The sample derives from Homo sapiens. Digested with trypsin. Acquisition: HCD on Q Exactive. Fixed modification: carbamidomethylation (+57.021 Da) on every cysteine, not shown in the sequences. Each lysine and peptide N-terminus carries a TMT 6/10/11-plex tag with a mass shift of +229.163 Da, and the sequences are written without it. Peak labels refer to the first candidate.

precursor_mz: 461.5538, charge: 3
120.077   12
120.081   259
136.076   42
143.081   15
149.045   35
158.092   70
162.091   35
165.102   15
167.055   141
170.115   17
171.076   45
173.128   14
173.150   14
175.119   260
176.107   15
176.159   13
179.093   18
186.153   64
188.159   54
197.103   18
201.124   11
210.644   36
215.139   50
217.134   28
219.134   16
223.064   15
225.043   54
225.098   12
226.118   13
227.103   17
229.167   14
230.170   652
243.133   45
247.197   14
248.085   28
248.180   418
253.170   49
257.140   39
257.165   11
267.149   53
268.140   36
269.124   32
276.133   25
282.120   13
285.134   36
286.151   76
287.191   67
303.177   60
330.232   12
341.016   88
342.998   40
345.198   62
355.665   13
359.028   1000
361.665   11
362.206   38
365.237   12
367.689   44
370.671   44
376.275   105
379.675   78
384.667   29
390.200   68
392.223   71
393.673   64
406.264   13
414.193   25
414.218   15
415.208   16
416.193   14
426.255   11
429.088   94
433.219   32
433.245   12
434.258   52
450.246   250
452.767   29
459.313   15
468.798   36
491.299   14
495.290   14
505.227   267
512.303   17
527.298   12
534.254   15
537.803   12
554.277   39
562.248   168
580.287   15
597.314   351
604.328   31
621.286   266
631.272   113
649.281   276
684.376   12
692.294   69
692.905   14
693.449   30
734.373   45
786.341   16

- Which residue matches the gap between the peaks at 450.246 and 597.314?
  The separation is 147.068, consistent with phenylalanine (F) at residue mass 147.068.

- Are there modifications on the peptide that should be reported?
  No, none.

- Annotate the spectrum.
  y1 +R at 175.119, y2 +Q at 303.177, y3 +F at 450.246, y4 +F at 597.314, y5 +H at 734.373, y5^2 at 367.689, b1 +C at 390.200, b2 +D at 505.227, b3 +G at 562.248, b4 +S at 649.281, b5 +H at 786.341, b5^2 at 393.673, y1-NH3 at 158.092, y2-NH3 at 286.151, y3-NH3 at 433.219, y4-NH3 at 580.287, b4-H2O at 631.272, b5-H2O^2 at 384.667, a1 at 362.206, a3 at 534.254, a4 at 621.286, internal-GSH at 282.120, imm F at 120.081, cleaved tag at 230.170

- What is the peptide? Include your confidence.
  CDGSHFFQR (99%)

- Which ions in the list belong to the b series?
  b1, b2, b3, b4 and b5.

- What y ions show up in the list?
  y1, y2, y3, y4 and y5.

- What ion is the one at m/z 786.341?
  The identity of the m/z 786.341 peak is b5: the first 5 residues (CDGSH), charge 1+.

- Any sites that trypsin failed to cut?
  Zero missed sites.